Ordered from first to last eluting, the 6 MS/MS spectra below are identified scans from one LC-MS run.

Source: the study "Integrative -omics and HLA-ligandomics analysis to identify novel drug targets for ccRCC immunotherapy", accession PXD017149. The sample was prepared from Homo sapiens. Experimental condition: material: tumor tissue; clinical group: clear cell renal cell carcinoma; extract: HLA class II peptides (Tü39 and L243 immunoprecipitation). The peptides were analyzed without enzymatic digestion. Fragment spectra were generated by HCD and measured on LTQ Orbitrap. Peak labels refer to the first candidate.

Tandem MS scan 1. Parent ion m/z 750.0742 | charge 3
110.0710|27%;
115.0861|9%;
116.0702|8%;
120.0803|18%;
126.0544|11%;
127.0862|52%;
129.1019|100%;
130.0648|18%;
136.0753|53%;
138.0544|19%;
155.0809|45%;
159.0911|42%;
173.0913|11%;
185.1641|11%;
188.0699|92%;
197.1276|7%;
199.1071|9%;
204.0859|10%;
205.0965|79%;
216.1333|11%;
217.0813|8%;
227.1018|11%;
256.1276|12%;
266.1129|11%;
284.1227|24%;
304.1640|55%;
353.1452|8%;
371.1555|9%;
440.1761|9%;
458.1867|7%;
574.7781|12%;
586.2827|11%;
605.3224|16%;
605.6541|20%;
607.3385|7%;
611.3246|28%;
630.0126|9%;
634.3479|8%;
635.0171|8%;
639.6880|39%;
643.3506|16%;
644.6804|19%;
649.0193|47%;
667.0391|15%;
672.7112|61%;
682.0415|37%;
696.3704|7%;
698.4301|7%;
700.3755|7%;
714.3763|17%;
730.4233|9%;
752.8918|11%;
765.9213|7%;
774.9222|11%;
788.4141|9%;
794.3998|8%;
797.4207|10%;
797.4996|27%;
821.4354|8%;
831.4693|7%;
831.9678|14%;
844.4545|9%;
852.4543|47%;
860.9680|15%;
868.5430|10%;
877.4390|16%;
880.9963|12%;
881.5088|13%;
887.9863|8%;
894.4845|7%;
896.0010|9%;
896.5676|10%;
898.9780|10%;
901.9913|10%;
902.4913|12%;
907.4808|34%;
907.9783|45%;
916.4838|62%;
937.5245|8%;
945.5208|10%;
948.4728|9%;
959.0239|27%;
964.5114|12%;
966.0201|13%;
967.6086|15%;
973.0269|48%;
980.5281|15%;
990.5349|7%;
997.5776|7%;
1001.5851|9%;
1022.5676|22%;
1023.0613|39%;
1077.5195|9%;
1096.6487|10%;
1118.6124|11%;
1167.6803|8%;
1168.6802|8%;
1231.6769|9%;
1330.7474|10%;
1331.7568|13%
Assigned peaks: 127.0862 a2; 136.0753 imm(Y); 155.0809 b2; 159.0911 imm(W); 199.1071 internal PE-CO; 205.0965 y1; 216.1333 internal SK; 217.0813 internal ES; 227.1018 internal PE; 256.1276 a3; 266.1129 b3-H2O; 284.1227 b3; 304.1640 y2; 353.1452 b4-H2O; 371.1555 b4; 440.1761 b5-H2O; 458.1867 b5; 574.7781 b11²⁺; 586.2827 b6; 696.3704 b7-H2O; 714.3763 b7; 752.8918 b14²⁺; 788.4141 b15²⁺; 831.9678 y14²⁺; 852.4543 b16²⁺; 877.4390 b8; 907.4808 b17-H2O²⁺; 907.9783 b17-NH3²⁺; 916.4838 b17²⁺; 948.4728 b9; 964.5114 b18-NH3²⁺; 973.0269 b18²⁺; 1001.5851 y8; 1022.5676 b19²⁺; 1023.0613 b19²⁺ M+1; 1077.5195 b10
Proposed sequence: GPESSKKYAEAVTRAKQIVW
How sure: 99%
Mods: none | Theoretical neutral mass: 2247.2012 Da | Share of listed intensity explained: 45% | Source protein: Phosphoglycerate kinase 1 (PGK1, P00558) | Order not shown by the fragments: G1-P2, T13-R14

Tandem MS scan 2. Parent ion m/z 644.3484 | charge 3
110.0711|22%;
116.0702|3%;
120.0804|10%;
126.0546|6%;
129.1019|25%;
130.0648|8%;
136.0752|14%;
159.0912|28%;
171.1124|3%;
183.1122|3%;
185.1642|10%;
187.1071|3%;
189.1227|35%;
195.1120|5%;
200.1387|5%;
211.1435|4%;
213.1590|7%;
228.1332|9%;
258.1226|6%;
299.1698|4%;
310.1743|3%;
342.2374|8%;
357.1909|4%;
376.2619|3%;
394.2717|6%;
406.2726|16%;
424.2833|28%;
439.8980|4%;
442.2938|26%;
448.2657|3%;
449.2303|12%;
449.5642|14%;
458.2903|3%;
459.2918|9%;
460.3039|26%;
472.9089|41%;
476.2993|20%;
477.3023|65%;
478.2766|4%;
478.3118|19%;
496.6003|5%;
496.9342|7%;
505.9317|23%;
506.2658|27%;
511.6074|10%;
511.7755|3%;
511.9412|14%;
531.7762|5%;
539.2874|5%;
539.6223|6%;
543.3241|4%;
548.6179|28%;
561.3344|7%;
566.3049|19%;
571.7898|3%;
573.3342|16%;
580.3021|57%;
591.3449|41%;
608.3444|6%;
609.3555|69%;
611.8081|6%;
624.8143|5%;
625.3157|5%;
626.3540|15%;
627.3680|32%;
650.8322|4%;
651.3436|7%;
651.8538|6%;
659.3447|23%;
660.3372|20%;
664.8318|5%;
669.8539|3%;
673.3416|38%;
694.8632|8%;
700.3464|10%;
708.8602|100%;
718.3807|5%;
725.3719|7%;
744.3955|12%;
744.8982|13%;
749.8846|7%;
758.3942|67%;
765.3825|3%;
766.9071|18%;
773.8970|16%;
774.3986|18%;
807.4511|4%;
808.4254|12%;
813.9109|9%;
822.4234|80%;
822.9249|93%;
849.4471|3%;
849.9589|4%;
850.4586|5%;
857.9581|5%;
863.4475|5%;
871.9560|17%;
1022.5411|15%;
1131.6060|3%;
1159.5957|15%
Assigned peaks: 110.0711 imm(H); 136.0752 imm(Y); 159.0912 imm(W); 171.1124 y2-H2O; 189.1227 y2; 195.1120 b2; 299.1698 internal AVQ; 357.1909 internal WAV; 448.2657 b4; 511.7755 b9²⁺; 571.7898 b10-NH3²⁺; 580.3021 b10²⁺; 664.8318 b11-NH3²⁺; 673.3416 b11²⁺; 700.3464 b12-NH3²⁺; 708.8602 b12²⁺; 749.8846 b13-NH3²⁺; 758.3942 b13²⁺; 807.4511 b7; 813.9109 b14-NH3²⁺; 822.4234 b14²⁺; 822.9249 b14²⁺ M+1; 863.4475 b15-NH3²⁺; 871.9560 b15²⁺; 1022.5411 b9; 1131.6060 a10; 1159.5957 b10
Proposed sequence: PPPRPVYTNHWAVQVLG
How sure: 99%
Mods: none | Theoretical neutral mass: 1930.0214 Da | Share of listed intensity explained: 40% | Source protein: Proprotein convertase subtilisin/kexin type 6 (PCSK6, P29122) | Order not shown by the fragments: P3-R4, P5-Y7, T8-N9, L16-G17

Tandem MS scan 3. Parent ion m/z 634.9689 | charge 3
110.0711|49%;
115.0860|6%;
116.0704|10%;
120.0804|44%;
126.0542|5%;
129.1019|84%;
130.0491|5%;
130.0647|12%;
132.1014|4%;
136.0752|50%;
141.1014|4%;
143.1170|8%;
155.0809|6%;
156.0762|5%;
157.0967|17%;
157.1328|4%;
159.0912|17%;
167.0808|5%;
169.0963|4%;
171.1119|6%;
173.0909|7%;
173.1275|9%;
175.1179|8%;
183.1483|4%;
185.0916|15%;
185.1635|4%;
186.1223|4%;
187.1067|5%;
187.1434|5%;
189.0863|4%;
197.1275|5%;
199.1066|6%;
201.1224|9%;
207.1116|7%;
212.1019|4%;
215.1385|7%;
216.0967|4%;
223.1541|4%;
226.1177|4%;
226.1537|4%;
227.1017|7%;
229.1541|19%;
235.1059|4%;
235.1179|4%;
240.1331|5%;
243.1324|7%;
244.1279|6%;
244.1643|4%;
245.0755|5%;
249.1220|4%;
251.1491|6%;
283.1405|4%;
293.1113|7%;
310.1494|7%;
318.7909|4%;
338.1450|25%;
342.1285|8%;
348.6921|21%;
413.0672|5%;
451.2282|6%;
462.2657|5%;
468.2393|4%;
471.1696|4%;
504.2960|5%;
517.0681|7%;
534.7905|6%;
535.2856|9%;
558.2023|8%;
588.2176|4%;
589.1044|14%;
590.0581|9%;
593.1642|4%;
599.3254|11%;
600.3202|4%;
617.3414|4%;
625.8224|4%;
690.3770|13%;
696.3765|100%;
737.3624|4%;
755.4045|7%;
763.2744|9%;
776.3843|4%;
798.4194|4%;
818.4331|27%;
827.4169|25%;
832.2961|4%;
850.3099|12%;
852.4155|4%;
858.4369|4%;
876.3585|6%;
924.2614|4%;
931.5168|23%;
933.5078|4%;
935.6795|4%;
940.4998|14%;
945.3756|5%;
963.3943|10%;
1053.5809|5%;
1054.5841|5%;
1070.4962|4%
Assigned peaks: 110.0711 imm(H); 136.0752 imm(Y); 157.0967 a2; 167.0808 b2-H2O; 185.0916 b2; 342.1285 internal PED; 348.6921 y6²⁺; 462.2657 y4; 471.1696 internal PEDE; 558.2023 b5; 599.3254 y5; 696.3765 y6; 763.2744 internal PEDEYE; 827.4169 y7; 832.2961 b7-H2O; 850.3099 b7; 940.4998 y8; 945.3756 b8-H2O; 963.3943 b8; 1053.5809 y9; 1054.5841 y9 M+1
Proposed sequence: SPEDEYELLMPHRISS
How sure: 99%
Mods: none | Theoretical neutral mass: 1901.8829 Da | Share of listed intensity explained: 38% | Source protein: Germinal center-associated signaling and motility protein (GCSAM, Q8N6F7) | Order not shown by the fragments: S1-P2, E3-E5, Y6-E7, R13-S16

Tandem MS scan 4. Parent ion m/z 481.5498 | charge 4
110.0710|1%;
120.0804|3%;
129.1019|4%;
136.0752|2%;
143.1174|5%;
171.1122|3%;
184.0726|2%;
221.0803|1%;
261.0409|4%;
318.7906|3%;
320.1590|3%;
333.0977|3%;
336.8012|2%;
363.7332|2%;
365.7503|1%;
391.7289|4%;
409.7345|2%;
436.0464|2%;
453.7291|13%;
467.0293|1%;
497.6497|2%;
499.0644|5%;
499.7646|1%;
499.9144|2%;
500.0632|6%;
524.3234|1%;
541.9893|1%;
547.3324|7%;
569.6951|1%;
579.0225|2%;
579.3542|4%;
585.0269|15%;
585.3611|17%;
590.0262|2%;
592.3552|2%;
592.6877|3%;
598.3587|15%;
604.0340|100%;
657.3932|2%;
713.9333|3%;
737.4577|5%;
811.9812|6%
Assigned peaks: 120.0804 imm(F); 143.1174 a2; 171.1122 b2; 320.1590 y3; 547.3324 y15³⁺; 585.0269 y16³⁺; 585.3611 y16³⁺ M+1; 604.0340 y17³⁺; 657.3932 y12²⁺; 713.9333 y13²⁺; 811.9812 y15-NH3²⁺
Proposed sequence: IGLGRIGQAIARRLKPFG
How sure: 90%
Mods: none | Theoretical neutral mass: 1922.1690 Da | Share of listed intensity explained: 62% | Source protein: Glyoxylate reductase/hydroxypyruvate reductase (GRHPR, Q9UBQ7) | Order not shown by the fragments: G4-R5, G7-K15, P16-G18

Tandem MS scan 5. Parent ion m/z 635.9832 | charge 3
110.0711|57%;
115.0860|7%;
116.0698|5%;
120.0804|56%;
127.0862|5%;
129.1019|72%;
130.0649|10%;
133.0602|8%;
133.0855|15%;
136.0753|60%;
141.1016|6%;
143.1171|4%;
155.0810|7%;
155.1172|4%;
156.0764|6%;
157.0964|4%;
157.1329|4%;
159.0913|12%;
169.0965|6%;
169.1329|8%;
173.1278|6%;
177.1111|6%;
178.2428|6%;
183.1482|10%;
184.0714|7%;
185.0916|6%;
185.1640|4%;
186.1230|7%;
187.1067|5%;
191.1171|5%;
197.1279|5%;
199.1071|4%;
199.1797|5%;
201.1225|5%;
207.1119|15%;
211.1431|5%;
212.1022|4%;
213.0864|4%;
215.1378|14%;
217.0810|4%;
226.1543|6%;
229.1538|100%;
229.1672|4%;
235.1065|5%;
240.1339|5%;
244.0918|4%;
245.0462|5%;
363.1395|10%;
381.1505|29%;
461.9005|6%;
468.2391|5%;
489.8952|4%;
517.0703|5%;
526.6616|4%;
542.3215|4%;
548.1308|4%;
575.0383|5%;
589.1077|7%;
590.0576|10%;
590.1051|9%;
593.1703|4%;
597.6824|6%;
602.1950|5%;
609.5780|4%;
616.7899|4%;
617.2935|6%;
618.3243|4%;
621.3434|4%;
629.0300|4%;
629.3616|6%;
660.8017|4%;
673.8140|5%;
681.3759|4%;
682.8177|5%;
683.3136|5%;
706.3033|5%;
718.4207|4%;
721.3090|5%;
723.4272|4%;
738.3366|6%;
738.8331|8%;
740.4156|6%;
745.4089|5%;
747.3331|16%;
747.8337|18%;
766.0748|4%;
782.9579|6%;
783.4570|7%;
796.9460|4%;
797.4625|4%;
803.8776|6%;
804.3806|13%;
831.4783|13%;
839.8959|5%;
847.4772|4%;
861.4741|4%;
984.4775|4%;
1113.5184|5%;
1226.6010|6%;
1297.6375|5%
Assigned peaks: 110.0711 imm(H); 136.0753 imm(Y); 211.1431 y2-H2O; 229.1538 y2; 244.0918 b2; 363.1395 b3-H2O; 381.1505 b3; 542.3215 y5; 673.8140 b12-H2O²⁺; 682.8177 b12²⁺; 683.3136 b12²⁺ M+1; 738.3366 b13-H2O²⁺; 738.8331 b13-H2O²⁺ M+1; 747.3331 b13²⁺; 747.8337 b13²⁺ M+1; 803.8776 b14²⁺; 1297.6375 y12-H2O
Proposed sequence: DQHPIDGYLSHTELAPL
How sure: 90%
Mods: none | Theoretical neutral mass: 1904.9268 Da | Share of listed intensity explained: 36% | Source protein: SPARC (SPARC, P09486) | Order not shown by the fragments: D1-Q2, P4-T12, P16-L17

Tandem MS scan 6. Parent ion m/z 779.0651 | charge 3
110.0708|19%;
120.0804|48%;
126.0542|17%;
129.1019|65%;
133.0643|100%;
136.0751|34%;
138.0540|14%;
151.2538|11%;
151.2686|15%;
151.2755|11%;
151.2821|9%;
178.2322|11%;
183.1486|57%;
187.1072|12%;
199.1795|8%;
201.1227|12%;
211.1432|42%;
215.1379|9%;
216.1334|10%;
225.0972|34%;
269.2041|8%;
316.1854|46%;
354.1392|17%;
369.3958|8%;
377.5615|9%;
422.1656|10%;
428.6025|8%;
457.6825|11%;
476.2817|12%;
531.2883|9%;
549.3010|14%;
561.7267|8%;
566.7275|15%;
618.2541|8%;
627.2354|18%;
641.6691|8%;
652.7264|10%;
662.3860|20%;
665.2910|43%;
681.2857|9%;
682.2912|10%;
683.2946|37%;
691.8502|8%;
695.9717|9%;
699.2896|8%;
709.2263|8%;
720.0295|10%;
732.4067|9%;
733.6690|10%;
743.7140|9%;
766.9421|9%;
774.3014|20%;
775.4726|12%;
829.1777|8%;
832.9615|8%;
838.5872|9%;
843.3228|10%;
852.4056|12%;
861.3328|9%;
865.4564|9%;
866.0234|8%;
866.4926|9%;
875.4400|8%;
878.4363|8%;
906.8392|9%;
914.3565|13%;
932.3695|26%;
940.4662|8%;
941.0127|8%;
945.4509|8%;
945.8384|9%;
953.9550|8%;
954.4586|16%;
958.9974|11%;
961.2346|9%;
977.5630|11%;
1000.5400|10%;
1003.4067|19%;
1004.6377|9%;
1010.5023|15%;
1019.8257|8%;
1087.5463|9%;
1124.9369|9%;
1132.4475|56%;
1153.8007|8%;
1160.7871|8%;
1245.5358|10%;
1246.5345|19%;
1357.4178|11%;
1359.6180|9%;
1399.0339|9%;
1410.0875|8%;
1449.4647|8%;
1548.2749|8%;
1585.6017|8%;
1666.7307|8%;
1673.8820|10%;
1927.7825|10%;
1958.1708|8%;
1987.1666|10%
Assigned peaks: 110.0708 imm(H); 120.0804 imm(F); 201.1227 y2-H2O; 225.0972 b2; 316.1854 y3; 354.1392 b3; 422.1656 b8-H2O²⁺; 457.6825 b9-H2O²⁺; 476.2817 internal SKFL; 566.7275 b11²⁺; 627.2354 b6; 774.3014 b7; 843.3228 b8-H2O; 861.3328 b8; 914.3565 b9-H2O; 932.3695 b9; 945.4509 b18-NH3²⁺; 953.9550 b18²⁺; 954.4586 b18²⁺ M+1; 977.5630 y9; 1003.4067 b10; 1010.5023 b19²⁺; 1132.4475 b11; 1245.5358 b12
Proposed sequence: SHESADFSAAELISVSKFLPIS
How sure: 99%
Mods: none | Theoretical neutral mass: 2334.1743 Da | Share of listed intensity explained: 31% | Source protein: Scavenger receptor cysteine-rich type 1 protein M130 (CD163, Q86VB7) | Order not shown by the fragments: S1-H2, S4-D6, S14-F18, P20-S22